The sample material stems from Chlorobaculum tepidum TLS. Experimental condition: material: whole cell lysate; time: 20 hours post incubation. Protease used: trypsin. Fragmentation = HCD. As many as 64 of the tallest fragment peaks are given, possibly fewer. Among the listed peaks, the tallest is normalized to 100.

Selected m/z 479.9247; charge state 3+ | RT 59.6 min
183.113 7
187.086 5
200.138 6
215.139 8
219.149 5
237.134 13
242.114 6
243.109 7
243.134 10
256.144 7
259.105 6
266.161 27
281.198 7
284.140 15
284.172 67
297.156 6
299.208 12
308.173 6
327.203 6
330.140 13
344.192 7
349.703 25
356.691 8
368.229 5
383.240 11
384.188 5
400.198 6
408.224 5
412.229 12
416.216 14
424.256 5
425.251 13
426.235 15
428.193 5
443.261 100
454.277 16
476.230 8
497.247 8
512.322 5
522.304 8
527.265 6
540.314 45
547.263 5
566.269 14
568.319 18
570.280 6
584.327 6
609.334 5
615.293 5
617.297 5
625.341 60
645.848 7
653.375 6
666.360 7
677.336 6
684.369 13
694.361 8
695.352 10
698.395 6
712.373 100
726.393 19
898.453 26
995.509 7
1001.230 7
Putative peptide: KAVSGPWSGNAVHK
Probability: 0.99
Not ruled out: none
Modified residues: none | Error: -0.1 ppm | Cleavages seen: 10 of 13 | Species: Chlorobaculum tepidum | Observed mass: 1436.752 Da
Explained peaks:
183.113	b2-NH3
200.138	b2
237.134	int VH
242.114	int SGP
243.109	int GNA
256.144	int PW-CO
259.105	int SGN
266.161	y2-H2O
281.198	b3-H2O
284.140	int PW
284.172	y2
299.208	b3
308.173	int AVH
330.140	int SGNA
356.691	y7++
368.229	b4-H2O
383.240	y3
425.251	b5-H2O
426.235	b5-NH3
428.193	int SGPW
443.261	b5
454.277	y4
512.322	a6
522.304	b6-H2O
540.314	b6
568.319	y5
570.280	y11++
625.341	y6
694.361	y7-H2O
695.352	y7-NH3
698.395	a7
712.373	y7
726.393	b7
898.453	y8
995.509	y9